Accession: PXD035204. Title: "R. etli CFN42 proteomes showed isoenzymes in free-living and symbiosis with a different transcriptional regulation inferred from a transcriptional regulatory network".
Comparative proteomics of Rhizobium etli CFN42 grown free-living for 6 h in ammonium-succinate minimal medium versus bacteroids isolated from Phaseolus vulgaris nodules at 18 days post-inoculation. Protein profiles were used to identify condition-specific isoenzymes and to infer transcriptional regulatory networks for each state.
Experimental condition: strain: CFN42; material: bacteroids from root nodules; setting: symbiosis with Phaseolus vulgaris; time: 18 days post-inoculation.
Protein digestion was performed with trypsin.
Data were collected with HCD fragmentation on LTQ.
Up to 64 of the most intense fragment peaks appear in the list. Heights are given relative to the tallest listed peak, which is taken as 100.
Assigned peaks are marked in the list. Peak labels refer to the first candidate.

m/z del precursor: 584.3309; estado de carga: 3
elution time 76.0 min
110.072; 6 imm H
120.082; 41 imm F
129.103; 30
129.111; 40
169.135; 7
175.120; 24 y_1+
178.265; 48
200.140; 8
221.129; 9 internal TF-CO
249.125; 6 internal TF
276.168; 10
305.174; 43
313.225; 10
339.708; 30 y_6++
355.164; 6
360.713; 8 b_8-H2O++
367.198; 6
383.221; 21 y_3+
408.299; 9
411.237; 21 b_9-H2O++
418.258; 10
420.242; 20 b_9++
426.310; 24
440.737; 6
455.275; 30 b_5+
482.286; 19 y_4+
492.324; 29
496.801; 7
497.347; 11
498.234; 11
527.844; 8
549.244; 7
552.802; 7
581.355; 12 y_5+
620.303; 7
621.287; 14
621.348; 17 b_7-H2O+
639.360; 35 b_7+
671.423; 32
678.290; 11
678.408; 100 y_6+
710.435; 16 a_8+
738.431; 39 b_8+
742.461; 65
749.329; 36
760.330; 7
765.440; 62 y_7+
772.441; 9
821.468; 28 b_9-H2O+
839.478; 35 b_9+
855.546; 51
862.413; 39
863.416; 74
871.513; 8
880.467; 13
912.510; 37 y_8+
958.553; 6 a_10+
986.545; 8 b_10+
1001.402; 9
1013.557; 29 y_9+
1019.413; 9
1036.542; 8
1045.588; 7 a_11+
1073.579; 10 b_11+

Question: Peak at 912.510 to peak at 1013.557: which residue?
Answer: The gap comes to 101.047. The residue that fits is threonine (T), residue mass 101.048.

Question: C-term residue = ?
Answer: Arginine, written R.

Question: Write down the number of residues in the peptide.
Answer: Number of residues: 17.

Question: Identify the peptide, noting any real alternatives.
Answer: RVGAAPSVTFSPVVHAR
ID confidence: firm, 99%

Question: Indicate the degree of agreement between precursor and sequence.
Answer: A theoretical m/z of 584.3286 puts the error at +4.0 ppm.